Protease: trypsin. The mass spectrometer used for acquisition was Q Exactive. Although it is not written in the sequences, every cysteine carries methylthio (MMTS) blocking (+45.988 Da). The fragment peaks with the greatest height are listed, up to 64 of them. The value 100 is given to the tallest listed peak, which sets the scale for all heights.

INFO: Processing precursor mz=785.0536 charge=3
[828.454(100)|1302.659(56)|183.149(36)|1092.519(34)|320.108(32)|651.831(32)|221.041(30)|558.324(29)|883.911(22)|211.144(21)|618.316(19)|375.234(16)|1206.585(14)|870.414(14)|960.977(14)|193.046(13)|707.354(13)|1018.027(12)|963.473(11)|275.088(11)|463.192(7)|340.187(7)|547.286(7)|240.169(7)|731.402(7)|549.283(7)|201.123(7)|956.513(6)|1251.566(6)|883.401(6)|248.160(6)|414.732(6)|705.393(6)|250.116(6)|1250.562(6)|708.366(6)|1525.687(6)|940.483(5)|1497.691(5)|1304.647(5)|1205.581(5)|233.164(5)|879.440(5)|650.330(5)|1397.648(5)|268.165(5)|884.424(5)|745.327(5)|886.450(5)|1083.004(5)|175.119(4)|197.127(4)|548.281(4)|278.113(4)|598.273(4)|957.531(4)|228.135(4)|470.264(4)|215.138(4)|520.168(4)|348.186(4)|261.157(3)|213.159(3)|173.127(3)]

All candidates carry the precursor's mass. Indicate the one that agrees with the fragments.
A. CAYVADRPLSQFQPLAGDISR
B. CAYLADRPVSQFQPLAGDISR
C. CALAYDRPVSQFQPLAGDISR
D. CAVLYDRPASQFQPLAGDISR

Candidate D, CAVLYDRPASQFQPLAGDISR. The b and y ions that match come to 12 for A, 12 for B, 12 for C and 14 for D.

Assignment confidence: almost certain
Peak labels: y1 (175.119), a2 (193.046), b2 (221.041), b3 (320.108), y3 (375.234), y8^2+ (414.732), y5 (547.286), internal-LYDR (548.281), y6 (618.316), y7 (731.402), y8 (828.454), y16^2+ (879.440), y9 (956.513), y17^2+ (960.977), b11 (1250.562), b11 13C (1251.566), a13 (1497.691), b13 (1525.687)